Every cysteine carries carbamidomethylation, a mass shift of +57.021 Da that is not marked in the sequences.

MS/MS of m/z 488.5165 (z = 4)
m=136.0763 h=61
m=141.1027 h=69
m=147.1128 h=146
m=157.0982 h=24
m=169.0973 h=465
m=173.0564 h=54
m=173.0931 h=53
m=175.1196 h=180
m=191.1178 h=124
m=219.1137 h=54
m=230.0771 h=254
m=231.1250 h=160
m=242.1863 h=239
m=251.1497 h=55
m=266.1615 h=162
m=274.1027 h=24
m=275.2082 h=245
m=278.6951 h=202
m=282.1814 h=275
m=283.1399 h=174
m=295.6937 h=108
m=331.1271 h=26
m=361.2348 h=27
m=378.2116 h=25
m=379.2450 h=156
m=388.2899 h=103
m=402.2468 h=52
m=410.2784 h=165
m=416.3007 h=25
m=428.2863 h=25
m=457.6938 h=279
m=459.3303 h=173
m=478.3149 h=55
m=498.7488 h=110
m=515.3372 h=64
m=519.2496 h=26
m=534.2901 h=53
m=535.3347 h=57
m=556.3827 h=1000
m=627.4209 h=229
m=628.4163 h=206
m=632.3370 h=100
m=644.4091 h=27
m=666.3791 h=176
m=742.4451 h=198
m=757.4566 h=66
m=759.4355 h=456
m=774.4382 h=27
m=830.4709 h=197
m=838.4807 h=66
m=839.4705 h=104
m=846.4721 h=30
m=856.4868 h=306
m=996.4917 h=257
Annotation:
- 556.38: y(5)
- 169.10: internal-AP
- 856.49: y(8)
- 282.18: internal-PAL
- 996.49: b(10)
- 230.08: internal-ND
- 275.21: y(2)
- 242.19: internal-LK
- 627.42: y(6)
- 278.70: y(5)++
- 742.45: y(7)
- 666.38: b(6)
- 459.33: y(4)
- 410.28: internal-PALK
- 266.16: b(2)
- 379.25: b(3)
- 147.11: y(1)
- 498.75: b(10)++
- 839.47: y(8)-NH3
- 388.29: y(3)
- 141.10: internal-AP-CO
- 838.48: y(8)-H2O
- 535.33: b(5)
- 251.15: internal-HI
- 478.31: b(4)
- 173.06: internal-GD
- 361.23: b(3)-H2O
- 331.13: internal-TGDG
- 157.10: internal-VG
- 274.10: internal-TGD
Rank 1: KHIVGMTGDGVNDAPALKK
How sure: 99%
Modifications: none; Monoisotopic mass: 1950.0357 Da; Mass error: +0.6 ppm; Share of listed intensity explained: 68%; Cleavages seen: 14 of 18; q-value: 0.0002

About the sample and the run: The sample was taken from Arabidopsis thaliana. Recorded for this sample: strain: Col-0; material: roots; treatment: naphthyl acetic acid; dose: 5 µM; time: 3 days after treatment (17 days growth); medium: 0.3x Murashige and Skoog, 1% sucrose, liquid; extract: anti-GFP co-immunoprecipitation of crosslinked microsomes. Proteins were proteolysed with trypsin. The mass spectrometer was Q Exactive.